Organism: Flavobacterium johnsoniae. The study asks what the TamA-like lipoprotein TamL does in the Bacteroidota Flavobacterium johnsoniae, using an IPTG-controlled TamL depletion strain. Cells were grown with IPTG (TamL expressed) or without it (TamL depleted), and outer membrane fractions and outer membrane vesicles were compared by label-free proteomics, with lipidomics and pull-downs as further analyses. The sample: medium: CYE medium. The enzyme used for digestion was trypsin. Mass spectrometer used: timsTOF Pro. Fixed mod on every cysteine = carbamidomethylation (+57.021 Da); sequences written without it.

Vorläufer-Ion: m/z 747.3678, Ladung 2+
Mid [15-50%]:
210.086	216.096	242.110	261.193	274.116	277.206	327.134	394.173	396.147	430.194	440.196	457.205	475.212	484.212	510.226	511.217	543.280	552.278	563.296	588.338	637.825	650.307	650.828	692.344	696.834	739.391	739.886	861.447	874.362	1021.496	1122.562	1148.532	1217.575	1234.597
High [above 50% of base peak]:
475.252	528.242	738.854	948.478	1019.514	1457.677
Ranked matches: {"GTTNTASCLLEQAK": "very strong, 99%"}
Molecular formula: C60H104N18O24S; Theoretical neutral mass: 1492.7192 Da; Precursor error: +1.3 ppm; Share of listed intensity explained: 46%; Backbone bonds with an ion: 7 of 13; Protein match: Outer membrane transport energization protein TonB (SAMN05444388_103444, A0A1M5LF65); Species: Flavobacterium johnsoniae; Order not shown by the fragments: G1-T3, N4-T5, C8-L9, Q12-K14
Peak identities: 216.096 = internal TN, 242.110 = b3-H2O, 457.205 = b5-H2O, 475.212 = b5, 475.252 = y4, 528.242 = b6-H2O, 552.278 = y10-NH3++, 588.338 = y5, 738.854 = precursor-NH3++, 861.447 = y7, 948.478 = y8, 1019.514 = y9, 1148.532 = b11, 1217.575 = y11-NH3, 1234.597 = y11